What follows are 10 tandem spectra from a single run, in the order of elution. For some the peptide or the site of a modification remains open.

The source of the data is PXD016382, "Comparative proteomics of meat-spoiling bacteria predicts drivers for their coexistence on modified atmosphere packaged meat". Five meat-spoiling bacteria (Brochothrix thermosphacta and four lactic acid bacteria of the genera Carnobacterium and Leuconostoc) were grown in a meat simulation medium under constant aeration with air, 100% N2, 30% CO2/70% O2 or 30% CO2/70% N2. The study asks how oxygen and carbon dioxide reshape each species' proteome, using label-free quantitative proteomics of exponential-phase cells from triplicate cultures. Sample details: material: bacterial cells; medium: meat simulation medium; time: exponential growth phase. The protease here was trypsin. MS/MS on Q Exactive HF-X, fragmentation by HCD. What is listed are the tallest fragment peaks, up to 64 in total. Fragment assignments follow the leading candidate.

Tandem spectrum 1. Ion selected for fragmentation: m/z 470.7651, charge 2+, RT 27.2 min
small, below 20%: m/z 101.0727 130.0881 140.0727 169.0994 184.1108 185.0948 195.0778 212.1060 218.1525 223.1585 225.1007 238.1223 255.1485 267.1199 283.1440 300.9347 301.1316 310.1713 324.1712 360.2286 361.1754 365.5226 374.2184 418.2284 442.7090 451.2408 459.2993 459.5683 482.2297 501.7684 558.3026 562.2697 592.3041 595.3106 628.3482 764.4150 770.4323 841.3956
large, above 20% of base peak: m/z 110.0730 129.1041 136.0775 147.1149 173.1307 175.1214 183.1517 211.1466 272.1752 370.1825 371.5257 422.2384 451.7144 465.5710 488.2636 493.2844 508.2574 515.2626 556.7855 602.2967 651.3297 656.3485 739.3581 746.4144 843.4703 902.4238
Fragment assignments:
immonium Q 101.07
y1-18 129.10
y1-17 130.09
y1 147.11
y2 218.15
y8(2+) 422.24
y4 459.30
b5 482.23
y7 746.41
y8 843.47
Match: PPSEALQAK
Reliability: high
Monoisotopic mass: 939.5025 Da
Bonds covered: 5 of 8
Peptide ends: one end was not made by the enzyme
Stretches of unproven order: S3-A5, L6-Q7

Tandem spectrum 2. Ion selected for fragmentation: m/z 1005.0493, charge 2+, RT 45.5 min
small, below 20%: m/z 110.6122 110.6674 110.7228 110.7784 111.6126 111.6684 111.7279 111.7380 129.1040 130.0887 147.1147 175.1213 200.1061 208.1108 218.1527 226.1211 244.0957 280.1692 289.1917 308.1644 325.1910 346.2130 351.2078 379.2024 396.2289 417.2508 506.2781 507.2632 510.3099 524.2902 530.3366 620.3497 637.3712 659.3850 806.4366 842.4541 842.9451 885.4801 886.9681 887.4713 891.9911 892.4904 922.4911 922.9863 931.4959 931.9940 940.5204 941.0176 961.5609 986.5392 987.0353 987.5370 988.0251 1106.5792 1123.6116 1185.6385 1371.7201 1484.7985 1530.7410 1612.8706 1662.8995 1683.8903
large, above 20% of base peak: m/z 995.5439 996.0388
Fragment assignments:
y1-18 129.10
y1-17 130.09
y1 147.11
AQ internal 200.11
b2-18 208.11
y2 218.15
b2 226.12
y3 289.19
b3-17 308.16
b3 325.19
y4 346.21
b4-17 379.20
b4 396.23
y5 417.25
b5-18 506.28
b5-17 507.26
b5 524.29
y6 530.34
b6-17 620.35
b6 637.37
y7 659.39
b7-17 806.44
y16(2+) 842.45
y9 885.48
b17-18(2+) 886.97
b17-18(2+) 13C 887.47
y17(2+) 891.99
y17(2+) 13C 892.49
b18-18(2+) 922.49
b18-17(2+) 922.99
b18(2+) 931.50
b18(2+) 13C 931.99
y18(2+) 940.52
y18(2+) 13C 941.02
parent-18(2+) 995.54
parent-17(2+) 996.04
b10-17 1106.58
b10 1123.61
y12 1185.64
y13 1371.72
y14 1484.80
y15 1612.87
y16 1683.89
Match: QPVAQIWGSRPEEIAGAAK via the M+1 peak
Reliability: very high
Monoisotopic mass: 2007.0538 Da
Bonds covered: 15 of 18
Stretches of unproven order: G8-R10, P11-E12

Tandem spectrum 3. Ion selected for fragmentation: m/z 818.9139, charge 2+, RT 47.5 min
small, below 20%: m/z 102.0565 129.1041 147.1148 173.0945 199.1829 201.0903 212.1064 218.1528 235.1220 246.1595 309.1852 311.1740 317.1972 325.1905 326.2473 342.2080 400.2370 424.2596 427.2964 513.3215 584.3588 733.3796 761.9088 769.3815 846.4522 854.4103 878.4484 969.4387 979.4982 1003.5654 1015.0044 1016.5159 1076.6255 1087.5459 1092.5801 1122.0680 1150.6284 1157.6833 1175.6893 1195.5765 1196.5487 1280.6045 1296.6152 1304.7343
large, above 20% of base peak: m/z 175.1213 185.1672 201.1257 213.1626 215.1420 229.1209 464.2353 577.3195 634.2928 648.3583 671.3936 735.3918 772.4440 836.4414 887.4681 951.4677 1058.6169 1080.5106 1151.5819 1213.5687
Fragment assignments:
immonium E 102.06
y1 175.12
b3 311.17
b4 424.26
y13(2+) 769.38
y7 854.41
y8 969.44
y10-17 1196.55
y10 1213.57
Match: VPNIMLDQTTGEYR
Reliability: moderate

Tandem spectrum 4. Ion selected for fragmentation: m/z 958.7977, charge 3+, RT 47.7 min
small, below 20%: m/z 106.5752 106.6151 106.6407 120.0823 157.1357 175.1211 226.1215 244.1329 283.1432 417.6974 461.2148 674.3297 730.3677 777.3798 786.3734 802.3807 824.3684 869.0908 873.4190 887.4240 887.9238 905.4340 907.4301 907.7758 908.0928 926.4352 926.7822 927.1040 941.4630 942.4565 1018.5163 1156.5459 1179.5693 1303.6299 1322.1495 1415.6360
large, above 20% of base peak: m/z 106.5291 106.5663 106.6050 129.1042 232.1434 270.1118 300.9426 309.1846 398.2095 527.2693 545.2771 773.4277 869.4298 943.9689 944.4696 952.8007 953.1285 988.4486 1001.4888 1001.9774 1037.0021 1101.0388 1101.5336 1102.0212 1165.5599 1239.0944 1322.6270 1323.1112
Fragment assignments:
immonium F 120.08
y1 175.12
y2 232.14
DK internal 244.13
b3 270.11
b4 398.21
y4 461.21
b5-18 527.27
b5 545.28
b6 674.33
b13(2+) 730.37
y13-18(2+) 777.38
y13(2+) 786.37
b7 802.38
y7 824.37
y22(3+) 869.09
y22(3+) 13C 869.43
b8 873.42
y15(2+) 887.42
b16(2+) 887.92
y23(3+) 907.43
y16(2+) 943.97
y16(2+) 13C 944.47
parent-18(3+) 952.80
parent-17(3+) 953.13
b9 988.45
y17(2+) 1001.49
y18(2+) 1037.00
y19(2+) 1101.04
b10 1101.53
y20-18(2+) 1156.55
y20(2+) 1165.56
y21(2+) 1239.09
b12 1303.63
y12 1415.64
Match: PGDKFEQADITTRPMSYLYAENDGR
Reliability: very high
Monoisotopic mass: 2873.3290 Da
Bonds covered: 16 of 24
Stretches of unproven order: P1-G2, P14-S16, Y17-L18, Y19-E21, N22-D23

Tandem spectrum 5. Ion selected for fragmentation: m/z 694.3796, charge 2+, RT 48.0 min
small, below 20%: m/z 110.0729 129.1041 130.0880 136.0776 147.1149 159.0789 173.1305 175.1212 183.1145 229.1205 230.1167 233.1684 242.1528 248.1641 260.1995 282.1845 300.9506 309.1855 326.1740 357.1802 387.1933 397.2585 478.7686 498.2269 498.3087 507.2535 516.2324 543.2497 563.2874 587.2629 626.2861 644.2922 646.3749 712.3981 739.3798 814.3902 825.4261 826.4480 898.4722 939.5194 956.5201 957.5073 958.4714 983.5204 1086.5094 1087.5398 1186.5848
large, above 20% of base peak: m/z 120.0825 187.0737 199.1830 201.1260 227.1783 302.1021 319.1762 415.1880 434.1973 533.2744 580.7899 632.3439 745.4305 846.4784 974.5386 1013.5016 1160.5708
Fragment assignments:
immonium H 110.07
immonium F 120.08
y1-18 129.10
y1-17 130.09
y1 147.11
a2 199.18
b2 227.18
y2 260.20
N(deam)GE internal 302.10
y3 397.26
y4 498.31
y9(2+) 507.25
y10(2+) 580.79
y8 898.47
y9 1013.50
y10 1160.57
Match: ILFN(deam)GEDVTHLK via the M+1 peak
Reliability: moderate

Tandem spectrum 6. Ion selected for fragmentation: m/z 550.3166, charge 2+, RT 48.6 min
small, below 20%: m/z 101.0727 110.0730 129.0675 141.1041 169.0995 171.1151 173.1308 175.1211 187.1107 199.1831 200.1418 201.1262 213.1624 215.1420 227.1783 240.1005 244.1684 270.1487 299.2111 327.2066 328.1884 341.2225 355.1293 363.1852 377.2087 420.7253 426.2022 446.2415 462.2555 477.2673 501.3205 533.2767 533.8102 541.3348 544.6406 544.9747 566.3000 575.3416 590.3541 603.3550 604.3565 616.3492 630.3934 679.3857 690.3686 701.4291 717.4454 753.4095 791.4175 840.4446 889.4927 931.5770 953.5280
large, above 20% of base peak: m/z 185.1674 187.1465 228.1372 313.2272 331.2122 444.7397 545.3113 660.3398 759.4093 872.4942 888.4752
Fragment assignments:
y1 175.12
a3 200.14
b3 228.14
a4 313.23
IVD internal 328.19
y3 331.21
b4 341.22
y4 446.24
y5 545.31
y6 660.34
y7 759.41
y8 872.49
Match: GGLIVDVN(deam)GVR
Reliability: very high
Monoisotopic mass: 1098.6033 Da
Bonds covered: 7 of 10
Stretches of unproven order: G1-L3, G9-V10

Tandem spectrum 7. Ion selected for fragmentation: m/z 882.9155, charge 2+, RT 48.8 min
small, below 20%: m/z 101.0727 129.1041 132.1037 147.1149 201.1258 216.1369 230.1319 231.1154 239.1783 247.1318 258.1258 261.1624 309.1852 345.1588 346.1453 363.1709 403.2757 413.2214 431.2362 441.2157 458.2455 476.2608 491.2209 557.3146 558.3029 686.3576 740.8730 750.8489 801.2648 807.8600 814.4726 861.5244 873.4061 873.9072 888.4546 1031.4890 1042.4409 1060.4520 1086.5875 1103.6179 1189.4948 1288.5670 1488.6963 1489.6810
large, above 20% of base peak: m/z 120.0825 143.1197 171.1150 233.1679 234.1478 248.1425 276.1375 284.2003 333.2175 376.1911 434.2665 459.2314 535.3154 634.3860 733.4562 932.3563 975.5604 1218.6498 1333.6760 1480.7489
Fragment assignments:
a1 101.07
immonium F 120.08
y1 132.10
y2 247.13
a2 248.14
b2-18 258.13
b2 276.14
b3-18 345.16
b3-17 346.15
b3 363.17
b4-18 458.25
b4-17 459.23
b4 476.26
b5-18 557.31
b5-17 558.30
b6-18 686.36
b14-18(2+) 807.86
parent-18(2+) 873.41
parent-17(2+) 873.91
y8 932.36
y9-18 1042.44
y9 1060.45
y10 1189.49
y11 1288.57
y13 1488.70
Match: QFSLVEKPDENDDDI via the M+1 peak
Reliability: very high
Monoisotopic mass: 1762.7897 Da
Bonds covered: 8 of 14
Stretches of unproven order: Q1-F2, P8-D13

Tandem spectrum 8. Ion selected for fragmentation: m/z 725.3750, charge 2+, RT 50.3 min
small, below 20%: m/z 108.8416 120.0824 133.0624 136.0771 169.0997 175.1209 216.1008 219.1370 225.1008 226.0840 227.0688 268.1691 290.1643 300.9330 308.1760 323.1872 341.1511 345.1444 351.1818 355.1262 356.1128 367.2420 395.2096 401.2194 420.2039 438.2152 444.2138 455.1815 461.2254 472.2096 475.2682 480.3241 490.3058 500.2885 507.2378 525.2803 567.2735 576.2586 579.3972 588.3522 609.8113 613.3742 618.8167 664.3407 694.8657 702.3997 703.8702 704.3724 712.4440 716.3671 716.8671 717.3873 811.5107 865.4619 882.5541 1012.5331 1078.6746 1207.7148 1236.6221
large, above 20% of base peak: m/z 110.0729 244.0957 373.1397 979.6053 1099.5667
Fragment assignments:
immonium H 110.07
immonium F 120.08
immonium Y 136.08
y1 175.12
a3 323.19
b3 351.18
b4-18 420.20
b4 438.22
y5 475.27
b10(2+) 567.27
y6 588.35
y11-18(2+) 609.81
y11(2+) 618.82
y7 702.40
parent-18(2+) 716.37
parent-17(2+) 716.87
y8 865.46
y9 1012.53
y10 1099.57
y11 1236.62
Match: (carb)-GIHSFYNLSAAAR
Reliability: low

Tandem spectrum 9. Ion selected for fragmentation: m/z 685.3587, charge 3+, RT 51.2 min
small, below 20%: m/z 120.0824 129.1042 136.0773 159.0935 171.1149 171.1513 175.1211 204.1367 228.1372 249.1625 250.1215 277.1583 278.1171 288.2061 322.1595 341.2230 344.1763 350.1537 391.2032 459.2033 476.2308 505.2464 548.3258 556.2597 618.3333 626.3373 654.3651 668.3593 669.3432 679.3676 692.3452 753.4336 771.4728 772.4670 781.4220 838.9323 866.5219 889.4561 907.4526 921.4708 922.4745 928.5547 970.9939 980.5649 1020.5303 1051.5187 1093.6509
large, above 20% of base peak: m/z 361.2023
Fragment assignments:
y1-18 129.10
immonium Y 136.08
immonium W 159.09
y2 204.14
a2 249.16
b2 277.16
y7 692.35
y15(2+) 781.42
y16(2+) 838.93
y17(2+) 889.46
y18(2+) 970.99
Match: IYTDAMRPSLTLGTGSWGK
Reliability: high
Monoisotopic mass: 2053.0303 Da
Bonds covered: 6 of 18
Peptide ends: one end was not made by the enzyme
Stretches of unproven order: A5-L12, G13-W17, G18-K19

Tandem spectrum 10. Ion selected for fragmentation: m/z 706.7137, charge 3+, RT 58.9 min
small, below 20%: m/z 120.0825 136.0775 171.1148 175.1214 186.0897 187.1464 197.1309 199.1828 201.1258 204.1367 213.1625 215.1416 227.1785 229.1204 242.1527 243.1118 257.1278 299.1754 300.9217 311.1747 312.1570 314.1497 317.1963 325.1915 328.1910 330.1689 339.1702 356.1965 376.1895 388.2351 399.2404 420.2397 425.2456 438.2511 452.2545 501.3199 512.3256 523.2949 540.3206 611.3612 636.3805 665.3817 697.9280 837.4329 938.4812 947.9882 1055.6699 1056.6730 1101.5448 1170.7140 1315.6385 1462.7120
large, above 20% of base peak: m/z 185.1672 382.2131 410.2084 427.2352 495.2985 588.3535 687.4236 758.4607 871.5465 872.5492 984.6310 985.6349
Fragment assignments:
immonium F 120.08
immonium Y 136.08
a2 185.17
y2 204.14
b2 213.16
b3 328.19
y4-18 420.24
y4 438.25
y6 665.38
y8 837.43
y9 938.48
y10 1101.54
y12 1315.64
y13 1462.71
Match: LVDITLFDVYTGDNLPHGK via the M+1 peak
Reliability: very high
Monoisotopic mass: 2116.0841 Da
Bonds covered: 10 of 18
Stretches of unproven order: L1-V2, I4-L6, D8-V9, G12-D13, N14-L15, P16-H17, G18-K19